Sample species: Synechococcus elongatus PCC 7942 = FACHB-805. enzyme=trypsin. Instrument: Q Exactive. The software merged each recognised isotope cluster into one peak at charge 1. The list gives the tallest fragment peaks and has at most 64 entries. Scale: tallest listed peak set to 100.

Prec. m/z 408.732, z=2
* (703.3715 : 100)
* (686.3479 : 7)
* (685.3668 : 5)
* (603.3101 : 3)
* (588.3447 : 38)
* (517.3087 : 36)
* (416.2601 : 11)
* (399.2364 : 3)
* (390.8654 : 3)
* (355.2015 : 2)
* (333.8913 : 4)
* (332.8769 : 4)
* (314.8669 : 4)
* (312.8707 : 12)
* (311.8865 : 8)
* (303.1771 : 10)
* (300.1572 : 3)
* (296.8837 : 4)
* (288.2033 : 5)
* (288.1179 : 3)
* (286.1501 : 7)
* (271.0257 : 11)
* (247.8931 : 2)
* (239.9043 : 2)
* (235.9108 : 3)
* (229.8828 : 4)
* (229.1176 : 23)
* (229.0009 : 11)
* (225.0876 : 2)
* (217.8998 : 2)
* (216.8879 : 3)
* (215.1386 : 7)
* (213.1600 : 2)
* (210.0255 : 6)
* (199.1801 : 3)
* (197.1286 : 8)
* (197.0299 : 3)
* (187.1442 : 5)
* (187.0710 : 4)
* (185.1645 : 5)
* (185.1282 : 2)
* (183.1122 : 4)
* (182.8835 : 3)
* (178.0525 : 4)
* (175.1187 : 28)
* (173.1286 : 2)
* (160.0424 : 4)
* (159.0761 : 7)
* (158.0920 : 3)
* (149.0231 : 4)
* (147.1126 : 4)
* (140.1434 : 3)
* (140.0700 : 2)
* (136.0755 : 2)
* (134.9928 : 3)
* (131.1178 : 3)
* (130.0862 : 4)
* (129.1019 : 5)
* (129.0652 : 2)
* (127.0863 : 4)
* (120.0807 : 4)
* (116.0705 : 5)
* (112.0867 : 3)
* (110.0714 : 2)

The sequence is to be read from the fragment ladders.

Neutral precursor mass: 815.449 Da, from m/z 408.732 at charge 2+.

The y series goes from the C-terminus, and its starting value is water plus a proton (19.018):
y1 175.1187: +156.1009 = R
y2 303.1771: +128.0584 = Q
y3 416.2601: +113.0830 = L/I
y4 517.3087: +101.0486 = T
y5 588.3447: +71.0360 = A
y6 703.3715: +115.0268 = possibly D
The whole peptide (MH+) lies 113.09 above the last y ion, matching L/I

The b ladder begins at 1.007 (a proton) and is read from the N-terminus:
b2 229.1176: +228.1103 = a gap that fits D + L/I, or E + V, or M + P (order open)
b3 300.1572: +71.0396 = A

Sequence with mass gaps: L(115.0268 Da)ATLQR. L stands for leucine or isoleucine, which have the same mass.

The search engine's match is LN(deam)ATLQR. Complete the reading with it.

Gap 115.0268 -> N(deam) (115.027)
Peptide mass: 815.450 Da (calculated).

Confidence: 99%
Ions assigned:
112.0867  immonium R-NH3
158.0920  y1-NH3
159.0761  internal N(deam)A-CO
175.1187  y1
187.0710  internal N(deam)A
187.1442  internal TL-CO
197.1286  internal TL-H2O
215.1386  internal TL
229.1176  b2
286.1501  y2-NH3
288.1179  internal N(deam)AT
300.1572  b3
303.1771  y2
399.2364  y3-NH3
416.2601  y3
517.3087  y4
588.3447  y5
685.3668  y6-H2O
686.3479  y6-NH3
703.3715  y6